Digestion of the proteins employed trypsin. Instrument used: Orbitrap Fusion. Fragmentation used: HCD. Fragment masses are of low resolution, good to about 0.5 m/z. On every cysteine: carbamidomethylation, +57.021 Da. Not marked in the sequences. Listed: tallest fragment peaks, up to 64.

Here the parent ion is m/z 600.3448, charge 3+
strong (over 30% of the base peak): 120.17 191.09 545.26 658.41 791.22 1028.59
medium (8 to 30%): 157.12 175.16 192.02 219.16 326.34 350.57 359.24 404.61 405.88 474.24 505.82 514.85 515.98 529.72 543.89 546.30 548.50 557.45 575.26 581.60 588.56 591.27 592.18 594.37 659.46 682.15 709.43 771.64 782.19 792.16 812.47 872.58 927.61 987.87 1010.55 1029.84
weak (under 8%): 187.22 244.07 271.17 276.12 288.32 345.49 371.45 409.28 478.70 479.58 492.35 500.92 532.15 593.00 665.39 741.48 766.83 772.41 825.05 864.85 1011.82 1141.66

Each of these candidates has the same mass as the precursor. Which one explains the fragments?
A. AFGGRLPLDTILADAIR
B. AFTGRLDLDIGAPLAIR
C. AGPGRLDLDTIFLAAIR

Which one? A, AFGGRLPLDTILADAIR.

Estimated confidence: 99%
Matched peaks:
120.17 → imm. F
157.12 → y1-H2O
175.16 → y1
191.09 → a2
219.16 → b2
271.17 → y2-NH3
276.12 → b3
288.32 → y2
359.24 → y3
474.24 → y4
505.82 → b10-H2O++
514.85 → b10++
545.26 → y5
546.30 → y5 isotope
594.37 → precursor-H2O+++
658.41 → y6
659.46 → y6 isotope
782.19 → y15-H2O++
791.22 → y15++
812.47 → b8
872.58 → y8
927.61 → b9
1010.55 → b10-H2O
1028.59 → b10
1141.66 → b11